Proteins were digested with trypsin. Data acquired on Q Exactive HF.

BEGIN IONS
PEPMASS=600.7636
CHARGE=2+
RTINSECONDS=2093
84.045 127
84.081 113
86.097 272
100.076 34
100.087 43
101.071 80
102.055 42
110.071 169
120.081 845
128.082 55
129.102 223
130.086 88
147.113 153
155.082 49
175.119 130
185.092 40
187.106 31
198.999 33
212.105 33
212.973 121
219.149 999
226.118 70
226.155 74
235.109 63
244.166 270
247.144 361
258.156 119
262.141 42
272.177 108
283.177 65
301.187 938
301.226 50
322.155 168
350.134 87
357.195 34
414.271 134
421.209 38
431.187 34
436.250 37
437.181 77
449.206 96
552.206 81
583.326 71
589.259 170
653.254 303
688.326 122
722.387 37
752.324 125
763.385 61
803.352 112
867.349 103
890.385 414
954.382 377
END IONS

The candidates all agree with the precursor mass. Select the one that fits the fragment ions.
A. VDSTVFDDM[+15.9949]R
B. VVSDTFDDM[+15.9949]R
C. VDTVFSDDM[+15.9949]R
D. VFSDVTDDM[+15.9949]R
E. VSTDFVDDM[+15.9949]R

D; VFSDVTDDM[+15.9949]R.

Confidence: almost certain
Fragment ions: 120.081 F immonium, 175.119 y1, 219.149 a2, 235.109 internal FS, 247.144 b2, 258.156 y2-CH4SO, 322.155 y2, 350.134 internal FSD, 421.209 a4, 431.187 b4-H2O, 437.181 y3, 449.206 b4, 552.206 y4, 589.259 y5-CH4SO, 653.254 y5, 688.326 y6-CH4SO, 752.324 y6, 803.352 y7-CH4SO, 867.349 y7, 890.385 y8-CH4SO, 954.382 y8